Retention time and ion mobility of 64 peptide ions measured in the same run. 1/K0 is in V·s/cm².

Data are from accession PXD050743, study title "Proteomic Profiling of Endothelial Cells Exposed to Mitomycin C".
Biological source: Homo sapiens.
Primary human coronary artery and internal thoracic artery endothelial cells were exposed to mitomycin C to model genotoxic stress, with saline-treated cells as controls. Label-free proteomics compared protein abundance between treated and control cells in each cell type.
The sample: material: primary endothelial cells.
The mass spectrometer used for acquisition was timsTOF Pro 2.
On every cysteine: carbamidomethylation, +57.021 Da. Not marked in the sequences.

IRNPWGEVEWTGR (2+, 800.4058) RT 34.6 min; 1/K0 = 1.034
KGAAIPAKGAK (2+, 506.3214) RT 5.8 min; 1/K0 = 0.844
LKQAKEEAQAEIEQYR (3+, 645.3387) RT 14.6 min; 1/K0 = 0.860
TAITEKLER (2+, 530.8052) RT 12.1 min; 1/K0 = 0.882
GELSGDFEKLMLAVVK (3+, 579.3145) RT 60.0 min; 1/K0 = 0.817
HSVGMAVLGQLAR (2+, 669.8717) RT 34.7 min; 1/K0 = 0.968
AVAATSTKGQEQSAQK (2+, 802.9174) RT 5.8 min; 1/K0 = 1.074
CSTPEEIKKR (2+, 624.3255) RT 6.4 min; 1/K0 = 0.905
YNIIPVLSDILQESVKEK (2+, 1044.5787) RT 61.8 min; 1/K0 = 1.309
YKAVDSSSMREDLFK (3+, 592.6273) RT 23.5 min; 1/K0 = 0.839
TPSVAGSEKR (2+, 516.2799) RT 6.3 min; 1/K0 = 0.842
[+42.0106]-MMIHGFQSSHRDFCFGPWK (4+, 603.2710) RT 50.5 min; 1/K0 = 0.827
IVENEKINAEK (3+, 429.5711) RT 8.7 min; 1/K0 = 0.766
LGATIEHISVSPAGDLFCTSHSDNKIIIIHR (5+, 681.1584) RT 44.9 min; 1/K0 = 0.928
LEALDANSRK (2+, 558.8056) RT 9.6 min; 1/K0 = 0.895
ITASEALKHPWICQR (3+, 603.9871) RT 27.2 min; 1/K0 = 0.906
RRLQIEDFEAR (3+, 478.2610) RT 19.7 min; 1/K0 = 0.796
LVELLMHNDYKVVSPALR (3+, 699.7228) RT 43.3 min; 1/K0 = 0.943
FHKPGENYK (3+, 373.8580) RT 6.6 min; 1/K0 = 0.685
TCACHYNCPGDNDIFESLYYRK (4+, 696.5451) RT 36.6 min; 1/K0 = 0.907
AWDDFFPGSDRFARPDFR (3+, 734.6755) RT 49.4 min; 1/K0 = 0.889
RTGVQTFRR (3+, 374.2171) RT 7.0 min; 1/K0 = 0.700
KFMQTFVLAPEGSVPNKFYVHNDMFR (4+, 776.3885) RT 49.3 min; 1/K0 = 1.004
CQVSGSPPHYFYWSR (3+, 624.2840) RT 31.2 min; 1/K0 = 0.863
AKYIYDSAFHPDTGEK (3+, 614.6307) RT 20.1 min; 1/K0 = 0.869
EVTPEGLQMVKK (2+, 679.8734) RT 20.1 min; 1/K0 = 0.961
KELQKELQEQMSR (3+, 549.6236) RT 14.6 min; 1/K0 = 0.781
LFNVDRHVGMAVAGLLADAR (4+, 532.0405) RT 52.7 min; 1/K0 = 0.814
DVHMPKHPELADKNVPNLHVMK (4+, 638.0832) RT 25.0 min; 1/K0 = 0.901
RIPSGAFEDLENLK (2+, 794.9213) RT 37.1 min; 1/K0 = 1.062
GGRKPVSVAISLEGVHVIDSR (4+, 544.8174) RT 34.2 min; 1/K0 = 0.865
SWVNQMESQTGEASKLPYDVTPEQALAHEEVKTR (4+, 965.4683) RT 44.1 min; 1/K0 = 1.080
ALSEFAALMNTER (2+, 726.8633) RT 45.9 min; 1/K0 = 0.977
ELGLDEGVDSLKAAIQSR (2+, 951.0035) RT 47.3 min; 1/K0 = 1.150
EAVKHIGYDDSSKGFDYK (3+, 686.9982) RT 15.3 min; 1/K0 = 0.910
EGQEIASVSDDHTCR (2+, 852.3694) RT 10.4 min; 1/K0 = 1.063
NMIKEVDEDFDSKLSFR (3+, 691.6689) RT 40.9 min; 1/K0 = 0.903
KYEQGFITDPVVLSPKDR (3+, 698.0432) RT 33.5 min; 1/K0 = 0.937
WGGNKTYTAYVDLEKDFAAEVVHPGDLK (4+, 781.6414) RT 53.0 min; 1/K0 = 0.986
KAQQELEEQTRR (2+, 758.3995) RT 6.7 min; 1/K0 = 0.976
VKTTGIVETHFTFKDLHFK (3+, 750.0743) RT 35.8 min; 1/K0 = 0.958
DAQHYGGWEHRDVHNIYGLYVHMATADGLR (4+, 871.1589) RT 41.7 min; 1/K0 = 1.029
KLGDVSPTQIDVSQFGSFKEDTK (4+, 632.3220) RT 39.3 min; 1/K0 = 0.861
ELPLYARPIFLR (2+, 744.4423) RT 49.9 min; 1/K0 = 1.047
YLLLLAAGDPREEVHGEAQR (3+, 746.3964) RT 38.9 min; 1/K0 = 0.987
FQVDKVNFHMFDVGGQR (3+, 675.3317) RT 43.3 min; 1/K0 = 0.852
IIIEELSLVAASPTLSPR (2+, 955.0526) RT 58.5 min; 1/K0 = 1.213
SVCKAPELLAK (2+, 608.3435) RT 17.0 min; 1/K0 = 0.951
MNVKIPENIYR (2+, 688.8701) RT 28.8 min; 1/K0 = 0.986
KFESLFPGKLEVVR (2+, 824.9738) RT 39.5 min; 1/K0 = 1.081
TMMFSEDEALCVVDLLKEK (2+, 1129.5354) RT 59.9 min; 1/K0 = 1.336
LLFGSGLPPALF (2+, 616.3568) RT 63.8 min; 1/K0 = 0.915
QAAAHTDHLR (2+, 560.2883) RT 5.6 min; 1/K0 = 0.880
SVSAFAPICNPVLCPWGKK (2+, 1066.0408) RT 50.6 min; 1/K0 = 1.221
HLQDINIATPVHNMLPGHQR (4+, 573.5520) RT 32.3 min; 1/K0 = 0.848
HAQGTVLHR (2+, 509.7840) RT 6.1 min; 1/K0 = 0.845
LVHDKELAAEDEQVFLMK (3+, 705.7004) RT 32.9 min; 1/K0 = 0.954
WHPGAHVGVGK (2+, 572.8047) RT 10.4 min; 1/K0 = 0.882
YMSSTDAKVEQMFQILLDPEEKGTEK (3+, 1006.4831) RT 59.3 min; 1/K0 = 1.160
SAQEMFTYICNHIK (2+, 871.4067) RT 45.4 min; 1/K0 = 1.123
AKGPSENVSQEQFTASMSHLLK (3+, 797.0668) RT 37.1 min; 1/K0 = 1.017
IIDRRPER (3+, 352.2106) RT 6.2 min; 1/K0 = 0.689
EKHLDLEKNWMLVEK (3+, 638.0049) RT 31.1 min; 1/K0 = 0.815
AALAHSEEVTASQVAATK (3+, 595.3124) RT 15.9 min; 1/K0 = 0.892